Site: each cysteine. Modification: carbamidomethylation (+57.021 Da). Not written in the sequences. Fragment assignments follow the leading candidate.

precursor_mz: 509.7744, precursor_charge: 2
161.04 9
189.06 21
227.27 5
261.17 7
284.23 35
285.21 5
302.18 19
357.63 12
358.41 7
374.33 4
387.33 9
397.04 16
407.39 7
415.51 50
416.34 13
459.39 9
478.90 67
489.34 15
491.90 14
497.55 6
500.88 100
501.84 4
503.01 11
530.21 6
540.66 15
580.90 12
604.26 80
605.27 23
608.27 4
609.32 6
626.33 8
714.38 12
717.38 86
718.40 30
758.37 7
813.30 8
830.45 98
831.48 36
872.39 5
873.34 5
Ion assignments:
mz,ion
261.17,y2+ +NK
374.33,y3+ +I
489.34,y4+ +D
604.26,y5+ +D
717.38,y6+ +L
830.45,y7+ +L
459.39,y8++ +S
189.06,b2+ +TS
302.18,b3+ +L
530.21,b5+ +LD
758.37,b7+ +DI
872.39,b8+ +N
284.23,b3-H2O+
161.04,a2+
500.88,prec-H2O++
605.27,y5+ 13C
718.40,y6+ 13C
831.48,y7+ 13C
Best match: TSLLDDINK
Conf.: 99%
Chemical formula: C43H75N11O17
Mass error: +0.0 ppm
Measured neutral mass: 1017.534 Da

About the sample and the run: organism=Magallana gigas. Conditions of this sample: material: gill mitochondria; extract: phosphoprotein-enriched mitochondrial proteins. The peptides come from proteins digested with trypsin. Expect fragment mass errors of up to 0.5 m/z.